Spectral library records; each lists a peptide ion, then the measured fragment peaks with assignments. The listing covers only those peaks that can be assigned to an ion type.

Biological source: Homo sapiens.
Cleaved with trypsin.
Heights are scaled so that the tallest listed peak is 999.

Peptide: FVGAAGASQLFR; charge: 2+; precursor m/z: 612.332
219.150 (75) <a_2>
247.141 (109) <b_2>
322.188 (90) <y_2>
480.254 (352) <y_10-H2O 2+>
563.323 (64) <y_4>
704.376 (94) <y_6-NH3>
721.402 (449) <y_6>
761.398 (66) <y_7-NH3>
778.420 (774) <y_7>
849.457 (340) <y_8>
920.497 (80) <y_9>
977.517 (999) <y_10>
1076.575 (147) <y_11>
How sure: 99%

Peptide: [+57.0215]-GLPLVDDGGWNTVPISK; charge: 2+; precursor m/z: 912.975
200.136 (49) <a_2>
310.213 (40) <int(PLV)>
438.270 (201) <b_4>
444.281 (999) <y_4>
509.343 (33) <a_5>
537.339 (137) <b_5>
799.412 (286) <y_15 2+>
855.954 (62) <y_16 2+>
881.434 (52) <b_9>
944.516 (42) <y_8>
1001.543 (47) <y_9>
1173.593 (61) <y_11>
1282.596 (34) <b_12>
1288.626 (169) <y_12>
1363.664 (83) <b_13-H2O>
1387.677 (40) <y_13>
1597.827 (97) <y_15>
How sure: 90%

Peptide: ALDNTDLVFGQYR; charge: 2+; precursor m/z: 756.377
300.159 (105) <b_3>
466.244 (92) <y_3>
515.245 (154) <b_5>
523.263 (499) <y_4>
540.783 (83) <y_9-H2O 2+>
612.265 (125) <b_6-H2O>
630.273 (474) <b_6>
670.333 (999) <y_5>
725.356 (92) <b_7-H2O>
726.326 (61) <b_7-NH3>
747.374 (67) <parent-H2O 2+>
769.392 (554) <y_6>
842.420 (258) <b_8>
882.484 (191) <y_7>
883.486 (206) <y_7 isotope>
972.475 (104) <b_9-NH3>
997.513 (300) <y_8>
1098.542 (71) <y_9>
How sure: 99%